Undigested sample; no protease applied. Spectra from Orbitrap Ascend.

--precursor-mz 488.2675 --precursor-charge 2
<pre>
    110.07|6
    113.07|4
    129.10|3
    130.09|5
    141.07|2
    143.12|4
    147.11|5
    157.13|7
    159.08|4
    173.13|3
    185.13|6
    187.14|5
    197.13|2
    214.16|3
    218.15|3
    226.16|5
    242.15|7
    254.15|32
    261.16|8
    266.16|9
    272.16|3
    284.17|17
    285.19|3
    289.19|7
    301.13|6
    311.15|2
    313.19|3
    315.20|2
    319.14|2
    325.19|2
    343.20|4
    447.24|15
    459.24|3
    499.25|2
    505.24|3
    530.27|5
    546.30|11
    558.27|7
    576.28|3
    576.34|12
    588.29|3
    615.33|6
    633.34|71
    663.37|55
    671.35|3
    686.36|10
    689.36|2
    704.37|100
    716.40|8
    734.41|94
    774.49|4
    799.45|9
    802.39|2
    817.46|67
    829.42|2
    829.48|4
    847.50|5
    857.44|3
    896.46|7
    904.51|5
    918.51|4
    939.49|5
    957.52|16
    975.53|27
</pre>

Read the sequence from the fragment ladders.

Converting the precursor at m/z 488.2675 (2+) to neutral mass gives 974.520 Da.

y ladder, read from the C-terminal end, beginning with water plus a proton (19.018):
y1 147.11: +128.09 = K
y2 284.17: +137.06 = H
y3 447.24: +163.07 = Y
y4 546.30: +99.06 = V
y5 633.34: +87.04 = S
y6 704.37: +71.03 = A
y7 817.46: +113.09 = L/I
y8 918.51: +101.05 = T
Spacing between the final y ion and MH+: 57.02 = G

b series, N-terminal end first, starting from the mass of a proton (1.007):
b2 159.08: +158.07 = a gap that could be A + S, or G + T
b3 272.16: +113.08 = L/I
b4 343.20: +71.04 = A
b? 829.42: +486.22 = a gap, not read here
MH+ minus water minus the last b ion: 128.10 = K

Peptide: GTLASVYHK | calculated mass: 974.519 Da. The ladders do not distinguish L from I.

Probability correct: 0.99
Ions assigned: y1 = 147.11, y2 = 284.17, y3 = 447.24, y4 = 546.30, y5 = 633.34, y6 = 704.37, y7 = 817.46, y8 = 918.51, b2 = 159.08, b3 = 272.16, b4 = 343.20, b8 = 829.42, y1-H2O = 129.10, y1-NH3 = 130.09, y2-H2O = 266.16, y5-H2O = 615.33, y6-H2O = 686.36, y7-H2O = 799.45, b2-H2O = 141.07, b3-H2O = 254.15, b4-H2O = 325.19, a4 = 315.20, precursor = 975.53, int LA-CO = 157.13, int LA = 185.13, int YH = 301.13, immonium H = 110.07